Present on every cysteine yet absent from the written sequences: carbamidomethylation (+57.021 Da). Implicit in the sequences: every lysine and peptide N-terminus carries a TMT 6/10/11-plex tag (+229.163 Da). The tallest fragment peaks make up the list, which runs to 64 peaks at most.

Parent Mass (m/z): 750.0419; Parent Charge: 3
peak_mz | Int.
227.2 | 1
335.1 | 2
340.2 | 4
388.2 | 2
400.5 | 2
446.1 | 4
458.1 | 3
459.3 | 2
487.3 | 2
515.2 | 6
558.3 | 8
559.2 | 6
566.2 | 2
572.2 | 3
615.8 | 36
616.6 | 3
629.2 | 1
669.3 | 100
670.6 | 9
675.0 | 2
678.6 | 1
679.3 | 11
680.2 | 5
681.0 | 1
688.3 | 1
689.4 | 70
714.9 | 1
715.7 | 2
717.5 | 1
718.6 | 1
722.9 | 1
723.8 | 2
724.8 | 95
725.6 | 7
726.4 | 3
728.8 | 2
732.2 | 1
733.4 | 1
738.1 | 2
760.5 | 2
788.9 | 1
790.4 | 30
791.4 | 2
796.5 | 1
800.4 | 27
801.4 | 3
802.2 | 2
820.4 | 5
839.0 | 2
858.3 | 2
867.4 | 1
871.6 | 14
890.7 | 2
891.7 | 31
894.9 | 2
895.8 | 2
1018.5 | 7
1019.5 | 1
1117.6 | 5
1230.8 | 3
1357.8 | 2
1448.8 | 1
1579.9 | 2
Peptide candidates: {"GTPGFMAPELFAMPGGPEGR": "secure"}
Precursor mass error: +0.9 ppm
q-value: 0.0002
Protein: Protein kinase domain-containing protein (PAPYR_10027, A0ABQ8U6Y4)
Protein positions: 559-578
Protein's organism: Paratrimastix pyriformis
Measured neutral mass: 2247.104 Da
Order not fixed by the main ion series: G1-M6, P8-E9, P17-R20
Annotated peaks: {"458.1": "y4", "515.2": "y5", "572.2": "y6", "615.8": "b10++", "669.3": "y7", "670.6": "y13-H2O++", "679.3": "y13++", "689.4": "b5 or b11++", "724.8": "b12++", "790.4": "b13++", "800.4": "y8", "801.4": "y8 isotope", "820.4": "b6", "871.6": "y9", "891.7": "b7", "895.8": "b16++", "1018.5": "y10", "1019.5": "y10 isotope", "1117.6": "b9", "1230.8": "b10", "1357.8": "y13"}

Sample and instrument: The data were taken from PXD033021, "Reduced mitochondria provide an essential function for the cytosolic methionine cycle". The biological material was derived from Paratrimastix pyriformis. Sample conditions: material: cells; tmt channels: differential centrifugation subcellular fractions (LOPIT). The digestion used trypsin. Run on Orbitrap Fusion, fragmented with CID. MS2 resolution: low (0.5 m/z tolerance).